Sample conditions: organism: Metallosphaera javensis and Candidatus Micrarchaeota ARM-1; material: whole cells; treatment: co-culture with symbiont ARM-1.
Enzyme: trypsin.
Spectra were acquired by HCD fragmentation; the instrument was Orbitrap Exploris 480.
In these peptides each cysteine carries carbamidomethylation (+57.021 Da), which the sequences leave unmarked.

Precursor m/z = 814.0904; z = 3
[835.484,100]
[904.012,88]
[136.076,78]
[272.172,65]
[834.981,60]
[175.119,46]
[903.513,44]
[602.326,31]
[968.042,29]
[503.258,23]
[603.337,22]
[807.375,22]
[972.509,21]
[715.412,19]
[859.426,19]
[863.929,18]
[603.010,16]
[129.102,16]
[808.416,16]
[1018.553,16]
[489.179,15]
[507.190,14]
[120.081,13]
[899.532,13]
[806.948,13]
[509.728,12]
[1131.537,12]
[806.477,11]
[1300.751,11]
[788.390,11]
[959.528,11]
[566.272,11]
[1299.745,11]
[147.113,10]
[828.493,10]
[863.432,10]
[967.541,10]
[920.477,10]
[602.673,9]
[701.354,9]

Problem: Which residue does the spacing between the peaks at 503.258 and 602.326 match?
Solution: Difference 99.068, in line with valine (V) (residue mass 99.068).

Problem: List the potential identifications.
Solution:
  (-17.03)-QMYTQHGGVRPFGVALIVGGVDR	firm, 99%

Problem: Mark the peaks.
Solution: imm. F (120.08); imm. Y (136.08); y1 (175.12); b4-H2O (489.18); y5 (503.26); b4 (507.19); y6 (602.33); y7 (715.41); y16^2+ (806.48); precursor-NH3^3+ (808.42); y8 (828.49); y17^2+ (834.98); y17^2+ 13C (835.48); b16^2+ (863.43); b16^2+ 13C (863.93); y9 (899.53); y18^2+ (903.51); y18^2+ 13C (904.01); y19^2+ (967.54); y13 (1299.75); y13 13C (1300.75)

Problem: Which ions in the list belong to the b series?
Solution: b4 and b16.

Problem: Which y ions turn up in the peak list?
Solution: y1, y5, y6, y7, y8, y9, y13, y16, y17, y18 and y19.